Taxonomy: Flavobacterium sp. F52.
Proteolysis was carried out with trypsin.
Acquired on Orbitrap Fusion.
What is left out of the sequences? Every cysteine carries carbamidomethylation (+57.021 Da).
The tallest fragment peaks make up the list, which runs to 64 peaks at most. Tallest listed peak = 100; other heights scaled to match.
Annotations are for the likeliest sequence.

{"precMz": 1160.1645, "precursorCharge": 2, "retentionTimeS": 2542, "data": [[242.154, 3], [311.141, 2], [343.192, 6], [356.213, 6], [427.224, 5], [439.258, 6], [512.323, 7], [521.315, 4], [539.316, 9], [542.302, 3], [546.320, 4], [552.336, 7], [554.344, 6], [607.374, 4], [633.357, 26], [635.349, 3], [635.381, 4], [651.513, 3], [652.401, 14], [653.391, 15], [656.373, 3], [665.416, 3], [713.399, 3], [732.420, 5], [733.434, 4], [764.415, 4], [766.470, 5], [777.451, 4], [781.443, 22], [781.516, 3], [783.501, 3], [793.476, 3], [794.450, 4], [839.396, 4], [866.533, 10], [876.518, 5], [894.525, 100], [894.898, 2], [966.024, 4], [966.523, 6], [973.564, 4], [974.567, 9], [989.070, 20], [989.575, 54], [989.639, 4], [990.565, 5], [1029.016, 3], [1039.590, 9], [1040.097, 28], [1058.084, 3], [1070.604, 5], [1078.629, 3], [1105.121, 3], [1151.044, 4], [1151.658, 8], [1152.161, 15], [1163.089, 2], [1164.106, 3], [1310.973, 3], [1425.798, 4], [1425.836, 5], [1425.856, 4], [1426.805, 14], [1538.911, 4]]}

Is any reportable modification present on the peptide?
None to report.

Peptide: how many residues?
The peptide has 21 residues.

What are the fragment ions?
546.320 is y5; 633.357 is y6; 732.420 is y7; 973.564 is y9; 1425.798 is y13; 713.399 is y13^2; 989.070 is y18^2; 1039.590 is y19^2; 343.192 is b3; 539.316 is b5; 652.401 is b6; 781.443 is b7; 894.525 is b8; 656.373 is y12-17^2; 635.381 is b6-17; 764.415 is b7-17; 876.518 is b8-18; 866.533 is a8; 1151.658 is p-17^2; 356.213 is internal-LEI; 552.336 is internal-PVLEI; 1152.161 is p-17^2 isotope

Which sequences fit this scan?
- LQTPVLEIPQNIQIVSGQTLK | confident, 99%

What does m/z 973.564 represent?
The m/z 973.564 peak is y9, meaning the last 9 residues (QIVSGQTLK), charge 1+.